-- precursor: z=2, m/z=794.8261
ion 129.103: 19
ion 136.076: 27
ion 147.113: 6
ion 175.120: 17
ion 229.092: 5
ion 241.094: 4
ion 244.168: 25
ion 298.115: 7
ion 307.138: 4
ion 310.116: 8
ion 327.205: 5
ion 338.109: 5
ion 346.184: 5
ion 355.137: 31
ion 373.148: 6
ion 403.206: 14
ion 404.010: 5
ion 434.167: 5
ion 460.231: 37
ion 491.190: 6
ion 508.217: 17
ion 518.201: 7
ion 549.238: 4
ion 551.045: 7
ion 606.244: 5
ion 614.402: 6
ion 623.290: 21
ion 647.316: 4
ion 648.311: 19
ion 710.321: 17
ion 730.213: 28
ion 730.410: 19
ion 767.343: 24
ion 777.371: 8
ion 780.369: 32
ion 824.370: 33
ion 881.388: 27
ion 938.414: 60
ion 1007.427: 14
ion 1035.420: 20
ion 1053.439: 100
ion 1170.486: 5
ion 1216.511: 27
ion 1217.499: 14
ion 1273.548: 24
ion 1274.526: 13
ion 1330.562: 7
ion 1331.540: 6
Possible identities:
* SGGGGGYS(+27.99)GGGGSYGGGGGR 90%
Modifications: formylation on S8 | Theoretical neutral mass: 1587.6298 Da | Intensity explained: 61% | Bond coverage: 13 of 19 | Measured neutral mass: 1587.638 Da | Stretches of unproven order: S1-G4
Ion assignments:
ion 129.103: 19 <unknown>
ion 136.076: 27 <Y immonium>
ion 147.113: 6 <unknown>
ion 175.120: 17 <y1>
ion 229.092: 5 <int(GGGG)>
ion 241.094: 4 <b4-H2O>
ion 244.168: 25 <unknown>
ion 298.115: 7 <b5-H2O>
ion 307.138: 4 <unknown>
ion 310.116: 8 <unknown>
ion 327.205: 5 <unknown>
ion 338.109: 5 <unknown>
ion 346.184: 5 <y4>
ion 355.137: 31 <b6-H2O>
ion 373.148: 6 <b6>
ion 403.206: 14 <y5>
ion 404.010: 5 <unknown>
ion 434.167: 5 <unknown>
ion 460.231: 37 <y6>
ion 491.190: 6 <unknown>
ion 508.217: 17 <unknown>
ion 518.201: 7 <b7-H2O>
ion 549.238: 4 <unknown>
ion 551.045: 7 <unknown>
ion 606.244: 5 <unknown>
ion 614.402: 6 <unknown>
ion 623.290: 21 <y7>
ion 647.316: 4 <unknown>
ion 648.311: 19 <unknown>
ion 710.321: 17 <y8>
ion 730.213: 28 <unknown>
ion 730.410: 19 <unknown>
ion 767.343: 24 <y9>
ion 777.371: 8 <unknown>
ion 780.369: 32 <unknown>
ion 824.370: 33 <y10>
ion 881.388: 27 <y11>
ion 938.414: 60 <y12>
ion 1007.427: 14 <unknown>
ion 1035.420: 20 <y13-H2O>
ion 1053.439: 100 <y13>
ion 1170.486: 5 <unknown>
ion 1216.511: 27 <y14>
ion 1217.499: 14 <unknown>
ion 1273.548: 24 <unknown>
ion 1274.526: 13 <unknown>
ion 1330.562: 7 <y16>
ion 1331.540: 6 <unknown>

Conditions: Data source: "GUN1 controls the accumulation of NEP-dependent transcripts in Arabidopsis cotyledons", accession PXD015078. The sample comes from Arabidopsis thaliana. Experimental condition: strain: Col-0; genotype: wild type; material: seedlings (cotyledons); treatment: lincomycin; time: 6 days after sowing; extract: soluble protein fraction. Protein digestion was performed with trypsin. MS instrument: Q Exactive.